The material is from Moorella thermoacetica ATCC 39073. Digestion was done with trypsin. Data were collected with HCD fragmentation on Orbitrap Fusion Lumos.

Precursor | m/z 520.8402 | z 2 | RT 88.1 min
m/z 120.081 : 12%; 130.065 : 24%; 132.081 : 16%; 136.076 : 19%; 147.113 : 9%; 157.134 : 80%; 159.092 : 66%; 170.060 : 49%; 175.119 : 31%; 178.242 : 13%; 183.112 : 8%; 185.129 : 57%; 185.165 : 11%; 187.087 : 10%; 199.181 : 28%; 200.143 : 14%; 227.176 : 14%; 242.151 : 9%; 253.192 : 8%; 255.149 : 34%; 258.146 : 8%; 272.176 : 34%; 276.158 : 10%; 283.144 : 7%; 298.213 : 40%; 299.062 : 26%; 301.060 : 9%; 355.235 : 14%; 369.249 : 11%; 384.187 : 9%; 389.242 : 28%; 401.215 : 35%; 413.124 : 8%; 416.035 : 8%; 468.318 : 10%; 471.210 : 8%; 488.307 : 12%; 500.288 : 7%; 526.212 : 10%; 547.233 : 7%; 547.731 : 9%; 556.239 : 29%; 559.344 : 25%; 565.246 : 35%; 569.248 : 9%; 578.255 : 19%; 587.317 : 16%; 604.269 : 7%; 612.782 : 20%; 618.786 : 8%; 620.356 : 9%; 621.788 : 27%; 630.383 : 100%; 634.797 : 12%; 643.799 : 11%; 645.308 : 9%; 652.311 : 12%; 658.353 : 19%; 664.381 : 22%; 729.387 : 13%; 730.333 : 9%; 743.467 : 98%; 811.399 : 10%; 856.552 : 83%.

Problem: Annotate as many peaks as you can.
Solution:
m/z 147.113: y1
m/z 276.158: y2
m/z 389.242: y3
m/z 488.307: y4
m/z 559.344: y5
m/z 630.383: y6
m/z 743.467: y7
m/z 856.552: y8
m/z 185.129: b2
m/z 298.213: b3
m/z 258.146: y2-18
m/z 157.134: a2
m/z 242.151: internal AAV
m/z 355.235: internal LAAV
m/z 369.249: internal LLAA

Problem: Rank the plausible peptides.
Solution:
* ALLLAAVLEK	0.99